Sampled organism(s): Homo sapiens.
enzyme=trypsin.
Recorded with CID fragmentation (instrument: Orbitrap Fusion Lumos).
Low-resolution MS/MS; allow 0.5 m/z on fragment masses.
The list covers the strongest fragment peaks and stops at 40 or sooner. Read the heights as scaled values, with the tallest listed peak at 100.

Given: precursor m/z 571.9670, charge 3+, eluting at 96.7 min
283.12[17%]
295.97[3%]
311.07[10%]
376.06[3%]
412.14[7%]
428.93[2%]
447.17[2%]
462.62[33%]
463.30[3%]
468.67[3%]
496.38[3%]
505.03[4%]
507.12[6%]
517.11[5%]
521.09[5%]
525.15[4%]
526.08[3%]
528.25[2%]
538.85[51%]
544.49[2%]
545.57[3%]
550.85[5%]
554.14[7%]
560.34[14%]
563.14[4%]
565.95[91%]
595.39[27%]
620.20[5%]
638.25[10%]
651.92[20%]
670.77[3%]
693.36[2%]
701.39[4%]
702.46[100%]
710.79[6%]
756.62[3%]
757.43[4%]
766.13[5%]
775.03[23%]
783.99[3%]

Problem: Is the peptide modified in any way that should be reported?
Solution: Yes. What should be reported: oxidation on M11 and a TMT 6/10/11-plex tag on K12.

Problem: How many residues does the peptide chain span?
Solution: The peptide has 12 residues.

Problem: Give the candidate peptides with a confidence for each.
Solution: FYTLIPHDFGM(ox)K(tmt)
Match probability: 99%
Also possible: none close

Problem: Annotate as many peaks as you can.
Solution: 283.12 -> a(2), 311.07 -> b(2), 376.06 -> y(1), 412.14 -> b(3), 525.15 -> b(4), 538.85 -> y(7)(2+), 565.95 -> precursor-H2O(3+), 595.39 -> y(8)(2+), 638.25 -> b(5), 651.92 -> y(9)(2+), 702.46 -> y(10)(2+), 775.03 -> y(11)-H2O(2+), 783.99 -> y(11)(2+)